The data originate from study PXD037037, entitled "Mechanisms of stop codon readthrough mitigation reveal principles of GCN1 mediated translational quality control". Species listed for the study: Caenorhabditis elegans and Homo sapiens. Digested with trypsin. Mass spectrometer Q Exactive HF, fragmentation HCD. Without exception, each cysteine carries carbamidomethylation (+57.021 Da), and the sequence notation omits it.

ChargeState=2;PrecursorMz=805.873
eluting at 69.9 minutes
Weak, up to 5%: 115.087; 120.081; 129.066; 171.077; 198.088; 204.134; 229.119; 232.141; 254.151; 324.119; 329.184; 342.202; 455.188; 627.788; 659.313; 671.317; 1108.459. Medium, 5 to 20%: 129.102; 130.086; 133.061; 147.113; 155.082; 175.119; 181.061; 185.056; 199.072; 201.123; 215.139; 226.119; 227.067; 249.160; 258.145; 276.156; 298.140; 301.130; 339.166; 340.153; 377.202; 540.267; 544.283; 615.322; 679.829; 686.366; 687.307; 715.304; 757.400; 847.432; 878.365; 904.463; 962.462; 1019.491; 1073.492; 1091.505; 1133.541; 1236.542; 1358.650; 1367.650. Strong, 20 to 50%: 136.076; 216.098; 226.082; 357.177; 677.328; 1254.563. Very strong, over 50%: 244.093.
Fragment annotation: 147.113 (y1), 276.156 (y2), 377.202 (y3), 540.267 (y4), 677.328 (y5), 847.432 (y7), 962.462 (y8), 1091.505 (y9), 1254.563 (y10), 627.788 (y10^2), 1367.650 (y11), 244.093 (b2), 357.177 (b3), 129.102 (y1-H2O), 130.086 (y1-NH3), 258.145 (y2-H2O), 659.313 (y5-H2O), 1073.492 (y9-H2O), 1236.542 (y10-H2O), 226.082 (b2-H2O), 227.067 (b2-NH3), 339.166 (b3-H2O), 340.153 (b3-NH3), 216.098 (a2), 329.184 (a3), 301.130 (internal HY), 136.076 (imm. Y)
Putative peptide: NELYEDGIHYTEK
Estimated confidence: confident, 99%
Calculated mass: 1609.7260 Da
Intensity explained: 64%
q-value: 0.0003
Species: Caenorhabditis elegans
Precursor neutral mass: 1609.731 Da
Order not shown by the fragments: N1-E2, G7-I8